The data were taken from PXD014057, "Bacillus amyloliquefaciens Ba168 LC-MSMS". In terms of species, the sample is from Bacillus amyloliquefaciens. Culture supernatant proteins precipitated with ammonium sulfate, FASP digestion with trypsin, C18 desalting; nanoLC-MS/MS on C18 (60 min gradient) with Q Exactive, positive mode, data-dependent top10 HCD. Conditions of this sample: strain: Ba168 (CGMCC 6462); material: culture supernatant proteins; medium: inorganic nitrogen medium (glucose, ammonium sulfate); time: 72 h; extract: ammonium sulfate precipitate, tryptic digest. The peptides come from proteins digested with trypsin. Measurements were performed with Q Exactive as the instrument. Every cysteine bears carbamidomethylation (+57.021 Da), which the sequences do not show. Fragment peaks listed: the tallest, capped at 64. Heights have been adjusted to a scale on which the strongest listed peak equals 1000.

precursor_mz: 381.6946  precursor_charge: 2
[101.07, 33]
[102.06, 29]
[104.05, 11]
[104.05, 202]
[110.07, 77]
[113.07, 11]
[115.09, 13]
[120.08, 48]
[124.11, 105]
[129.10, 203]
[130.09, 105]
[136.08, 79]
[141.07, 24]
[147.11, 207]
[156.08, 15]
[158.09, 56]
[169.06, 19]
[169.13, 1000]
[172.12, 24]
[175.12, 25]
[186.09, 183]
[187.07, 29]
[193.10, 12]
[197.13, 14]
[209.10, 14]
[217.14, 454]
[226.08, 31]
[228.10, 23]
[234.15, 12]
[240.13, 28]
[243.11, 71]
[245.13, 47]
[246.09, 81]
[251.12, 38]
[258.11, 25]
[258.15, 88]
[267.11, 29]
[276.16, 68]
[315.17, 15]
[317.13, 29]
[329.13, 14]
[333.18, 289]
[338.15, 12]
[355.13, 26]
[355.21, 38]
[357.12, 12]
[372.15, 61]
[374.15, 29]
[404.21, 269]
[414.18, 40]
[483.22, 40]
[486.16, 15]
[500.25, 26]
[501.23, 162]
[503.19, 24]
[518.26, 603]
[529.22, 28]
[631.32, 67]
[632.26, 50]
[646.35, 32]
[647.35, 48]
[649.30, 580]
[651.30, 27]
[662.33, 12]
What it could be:
* LMNAGEK	very strong
Theoretical neutral mass: 761.3742 Da | Explained intensity: 65% | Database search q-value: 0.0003 | Neutral mass: 761.375 Da | Stretches of unproven order: none
Marked peaks:
[101.07, 33] <?>
[102.06, 29] <imm(E)>
[104.05, 11] <?>
[104.05, 202] <imm(M)>
[110.07, 77] <?>
[113.07, 11] <?>
[115.09, 13] <?>
[120.08, 48] <?>
[124.11, 105] <?>
[129.10, 203] <y1-18>
[130.09, 105] <y1-17>
[136.08, 79] <?>
[141.07, 24] <?>
[147.11, 207] <y1>
[156.08, 15] <?>
[158.09, 56] <NA-28 internal>
[169.06, 19] <GE-18 internal>
[169.13, 1000] <?>
[172.12, 24] <?>
[175.12, 25] <?>
[186.09, 183] <NA internal>
[187.07, 29] <GE internal>
[193.10, 12] <?>
[197.13, 14] <?>
[209.10, 14] <?>
[217.14, 454] <a2>
[226.08, 31] <?>
[228.10, 23] <?>
[234.15, 12] <?>
[240.13, 28] <?>
[243.11, 71] <NAG internal>
[245.13, 47] <b2>
[246.09, 81] <MN internal>
[251.12, 38] <y5-17(2+)>
[258.11, 25] <AGE internal>
[258.15, 88] <y2-18>
[267.11, 29] <?>
[276.16, 68] <y2>
[315.17, 15] <y3-18>
[317.13, 29] <MNA internal>
[329.13, 14] <?>
[333.18, 289] <y3>
[338.15, 12] <?>
[355.13, 26] <?>
[355.21, 38] <?>
[357.12, 12] <?>
[372.15, 61] <NAGE internal>
[374.15, 29] <MNAG internal>
[404.21, 269] <y4>
[414.18, 40] <?>
[483.22, 40] <?>
[486.16, 15] <?>
[500.25, 26] <y5-18>
[501.23, 162] <y5-17>
[503.19, 24] <?>
[518.26, 603] <y5>
[529.22, 28] <?>
[631.32, 67] <?>
[632.26, 50] <?>
[646.35, 32] <?>
[647.35, 48] <?>
[649.30, 580] <y6>
[651.30, 27] <?>
[662.33, 12] <?>